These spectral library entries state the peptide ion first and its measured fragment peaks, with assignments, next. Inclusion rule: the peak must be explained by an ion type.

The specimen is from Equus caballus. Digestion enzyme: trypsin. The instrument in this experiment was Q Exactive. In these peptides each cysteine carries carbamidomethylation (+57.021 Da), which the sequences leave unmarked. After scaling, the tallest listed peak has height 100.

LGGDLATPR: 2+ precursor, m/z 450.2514
112.087, int 17 = imm. R-NH3
143.118, int 18 = a2+
171.113, int 38 = b2+
175.119, int 24 = y1+
230.077, int 12 = int GGD
255.145, int 40 = y2-NH3+
272.171, int 23 = y2+
343.161, int 14 = b4+
373.220, int 15 = y3+
444.257, int 41 = y4+
557.341, int 51 = y5+
672.366, int 11 = y6+
729.388, int 33 = y7+
786.410, int 100 = y8+
Reliability: confident

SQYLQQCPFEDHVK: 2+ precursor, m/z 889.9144
101.072, int 7 = imm. Q
110.072, int 11 = imm. H
133.043, int 4 = imm. C(cam)
136.076, int 20 = imm. Y
199.072, int 7 = b2-NH3+
209.140, int 5 = int HV-CO
216.098, int 100 = b2+
237.135, int 9 = int HV
242.150, int 6 = int LQ
246.182, int 3 = y2+
249.160, int 11 = int YL-CO
253.094, int 5 = int DH
257.125, int 5 = int QQ
277.155, int 6 = int YL
352.163, int 4 = int DHV
362.135, int 4 = b3-NH3+
379.162, int 37 = b3+
382.137, int 3 = int EDH
383.241, int 15 = y3+
405.214, int 5 = int QYL
489.199, int 8 = int PFED
492.246, int 4 = b4+
498.268, int 8 = y4+
626.258, int 9 = int PFEDH
627.311, int 4 = y5+
725.327, int 7 = int PFEDHV
871.432, int 21 = y7+
1014.441, int 3 = y8-NH3+
1031.464, int 10 = y8+
1142.499, int 9 = y9-NH3+
1270.557, int 9 = y10-NH3+
1400.668, int 5 = y11+
Reliability: confident